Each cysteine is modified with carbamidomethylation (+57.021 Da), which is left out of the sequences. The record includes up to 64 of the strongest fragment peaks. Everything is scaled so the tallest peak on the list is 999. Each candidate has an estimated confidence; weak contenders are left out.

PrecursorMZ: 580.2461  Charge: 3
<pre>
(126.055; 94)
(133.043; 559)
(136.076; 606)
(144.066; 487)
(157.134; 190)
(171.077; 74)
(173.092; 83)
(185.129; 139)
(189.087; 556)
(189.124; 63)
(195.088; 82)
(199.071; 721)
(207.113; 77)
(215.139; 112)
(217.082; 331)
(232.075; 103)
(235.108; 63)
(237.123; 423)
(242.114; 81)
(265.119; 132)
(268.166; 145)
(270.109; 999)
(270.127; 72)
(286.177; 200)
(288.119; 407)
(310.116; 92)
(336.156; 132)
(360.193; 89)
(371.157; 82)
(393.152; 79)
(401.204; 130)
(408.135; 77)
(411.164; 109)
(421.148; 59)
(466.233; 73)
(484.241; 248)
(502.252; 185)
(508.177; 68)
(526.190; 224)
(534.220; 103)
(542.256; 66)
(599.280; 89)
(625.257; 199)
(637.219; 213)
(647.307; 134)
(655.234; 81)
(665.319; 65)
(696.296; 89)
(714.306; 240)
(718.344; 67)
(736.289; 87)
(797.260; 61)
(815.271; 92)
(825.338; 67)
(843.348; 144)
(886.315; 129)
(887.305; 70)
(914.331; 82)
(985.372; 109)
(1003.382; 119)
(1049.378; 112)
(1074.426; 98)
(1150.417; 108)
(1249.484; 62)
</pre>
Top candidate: DTALTYACEN[+0.9840]GHTDVA, 99%
PTMs: deamidation on N10
Elemental formula: C71H107N19O30S
Theoretical neutral mass: 1737.7152 Da
Precursor error: +0.7 ppm
Intensity explained: 73%
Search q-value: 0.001
Source protein: Ankyrin repeat domain-containing protein 17 isoform X1 (LOC113496677, A0A7E5VUF2)
Taxon: Trichoplusia ni
Precursor neutral mass: 1737.716 Da
Order not fixed by the main ion series: D1-T2, H12-D14
Fragment ions: 133.04 imm. C(cam), 136.08 imm. Y, 157.13 AL-CO internal, 173.09 TA internal, 185.13 AL internal, 189.09 a(2), 189.12 y(2), 195.09 GH internal, 199.07 b(2)-H2O, 207.11 YA-CO internal, 215.14 LT internal, 217.08 b(2), 232.08 AC internal, 235.11 YA internal, 237.12 TY-CO internal, 265.12 TY internal, 268.17 TAL-H2O internal, 270.11 b(3)-H2O, 286.18 TAL internal, 288.12 b(3), 310.12 N[+0.9840]GH internal, 336.16 TYA internal, 401.20 b(4), 411.16 N[+0.9840]GHT internal, 484.24 b(5)-H2O, 502.25 b(5), 542.26 y(5), 599.28 y(6), 647.31 b(6)-H2O, 665.32 b(6), 696.30 y(7)-H2O, 714.31 y(7), 718.34 b(7)-H2O, 825.34 b(15)^2, 843.35 y(8), 985.37 y(9)-H2O, 1003.38 y(9), 1074.43 y(10)

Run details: Species sampled: Trichoplusia ni. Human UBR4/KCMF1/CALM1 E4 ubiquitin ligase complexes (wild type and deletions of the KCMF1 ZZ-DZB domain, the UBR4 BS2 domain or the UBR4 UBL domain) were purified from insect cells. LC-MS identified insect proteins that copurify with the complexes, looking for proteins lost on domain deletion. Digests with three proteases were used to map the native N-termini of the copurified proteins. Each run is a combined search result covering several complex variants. The sample: strain: High Five cells; material: purified recombinant human UBR4/KCMF1/CALM1 complex with copurified insect proteins; extract: HisTrap affinity and size-exclusion purification. Proteolysis: Asp-N. The measurements used Orbitrap Exploris 480 as the mass spectrometer and HCD for fragmentation.